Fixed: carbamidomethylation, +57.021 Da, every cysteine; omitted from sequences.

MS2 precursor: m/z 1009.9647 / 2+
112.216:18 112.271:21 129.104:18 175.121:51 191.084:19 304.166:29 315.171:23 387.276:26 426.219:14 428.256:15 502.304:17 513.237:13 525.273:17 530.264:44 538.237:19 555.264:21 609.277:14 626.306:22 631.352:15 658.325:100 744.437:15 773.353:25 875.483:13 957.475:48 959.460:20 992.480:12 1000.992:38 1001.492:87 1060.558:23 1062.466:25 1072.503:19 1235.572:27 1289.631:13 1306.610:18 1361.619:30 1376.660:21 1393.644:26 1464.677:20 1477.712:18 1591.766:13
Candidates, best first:
  KGFAEASAYDAIDGAPEER and a sodium ion in place of a proton (+21.982 Da), position not fixed by the fragments (prob. 0.90)
From protein: Elongation factor Tu (tuf, A0A1D2KGU1) | Protein positions: 39-57 | Taxon: Brochothrix thermosphacta
Fragment annotation: 175.12 = y1; 304.17 = y2; 513.24 = y4-NH3; 530.26 = y4; 538.24 = b5-NH3; 555.26 = b5; 609.28 = b6-NH3; 626.31 = b6; 658.33 = y6; 773.35 = y7; 957.48 = y9; 1062.47 = b10; 1072.50 = y10; 1235.57 = y11; 1306.61 = y12; 1361.62 = b13; 1393.64 = y13; 1464.68 = y14

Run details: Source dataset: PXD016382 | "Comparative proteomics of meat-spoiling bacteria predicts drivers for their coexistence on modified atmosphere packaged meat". Sample details: material: bacterial cells; medium: meat simulation medium; time: exponential growth phase. Digestion was done with trypsin. Measured on Q Exactive HF-X (HCD).